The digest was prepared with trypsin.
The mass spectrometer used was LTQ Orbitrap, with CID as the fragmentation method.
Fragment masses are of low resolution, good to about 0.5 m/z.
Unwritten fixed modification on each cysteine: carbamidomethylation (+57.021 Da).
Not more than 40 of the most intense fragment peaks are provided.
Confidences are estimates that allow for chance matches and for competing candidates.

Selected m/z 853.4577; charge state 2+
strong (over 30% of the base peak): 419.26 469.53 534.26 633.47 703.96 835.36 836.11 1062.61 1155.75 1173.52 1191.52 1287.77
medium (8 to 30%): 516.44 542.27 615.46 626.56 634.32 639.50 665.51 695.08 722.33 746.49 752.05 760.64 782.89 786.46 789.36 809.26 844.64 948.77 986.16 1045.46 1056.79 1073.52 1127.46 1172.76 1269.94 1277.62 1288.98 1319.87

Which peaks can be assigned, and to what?
419.26 -> y5, 516.44 -> y6-H2O, 534.26 -> y6, 615.46 -> y7-H2O, 626.56 -> b6-H2O, 633.47 -> y7, 634.32 -> y7+i, 695.08 -> y14-H2O²⁺, 703.96 -> y14²⁺, 746.49 -> y8, 760.64 -> y15²⁺, 844.64 -> precursor-H2O²⁺, 948.77 -> y10, 1062.61 -> y11, 1073.52 -> b10, 1172.76 -> b11, 1191.52 -> y12, 1287.77 -> b12, 1319.87 -> y13

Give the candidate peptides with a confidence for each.
VSISKENTTIVDGSGAK (0.99)

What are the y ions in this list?
y5, y6, y7, y8, y10, y11, y12, y13, y14 and y15.

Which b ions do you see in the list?
b10, b11 and b12.

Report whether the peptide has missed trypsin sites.
The sequence shows 1: after K5.

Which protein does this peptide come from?
Chaperonin GroEL (groEL, P34939, Rhizobium leguminosarum), residues 323 to 339 (other genes whose proteins hold it: 1).